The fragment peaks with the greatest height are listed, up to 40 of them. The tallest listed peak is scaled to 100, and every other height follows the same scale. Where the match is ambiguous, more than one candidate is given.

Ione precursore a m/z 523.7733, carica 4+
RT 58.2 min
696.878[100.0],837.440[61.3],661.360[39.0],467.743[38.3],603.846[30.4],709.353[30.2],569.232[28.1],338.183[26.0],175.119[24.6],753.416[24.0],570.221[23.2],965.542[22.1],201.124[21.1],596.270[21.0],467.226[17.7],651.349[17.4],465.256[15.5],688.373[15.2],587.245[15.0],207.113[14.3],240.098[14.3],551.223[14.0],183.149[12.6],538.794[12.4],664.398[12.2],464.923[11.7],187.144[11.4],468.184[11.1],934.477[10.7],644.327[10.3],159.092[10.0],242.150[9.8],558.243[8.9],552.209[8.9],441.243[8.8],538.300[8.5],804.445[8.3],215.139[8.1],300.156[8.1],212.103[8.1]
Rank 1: QQDNTLADLQKKLEEYR
Est. probability: 99%
PTMs: none | Precursor error: +2.1 ppm | Intensity explained: 73% | Bonds covered: 11 of 16 | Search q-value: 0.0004
Labelled peaks: 175.12 [y1+]; 187.14 [internal TL-CO]; 215.14 [internal TL]; 240.10 [b2-NH3+]; 242.15 [internal LQ]; 300.16 [internal LAD]; 338.18 [y2+]; 441.24 [y10+++]; 464.92 [y11+++]; 465.26 [y11+++ isotope]; 467.23 [y3+]; 468.18 [b4-H2O+]; 538.30 [y8-H2O++]; 538.79 [y8-NH3++]; 569.23 [b5-H2O+]; 570.22 [b5-NH3+]; 587.25 [b5+]; 596.27 [y4+]; 603.85 [y9++]; 661.36 [y10++]; 696.88 [y11++]; 709.35 [y5+]; 753.42 [y12++]; 837.44 [y6+]; 965.54 [y7+]

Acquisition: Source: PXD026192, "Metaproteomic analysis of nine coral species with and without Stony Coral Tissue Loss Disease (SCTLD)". Sample details: organism: Pseudodiploria strigosa; material: coral nubbin (tissue with skeleton). enzyme=trypsin. Which instrument? Orbitrap Fusion Lumos.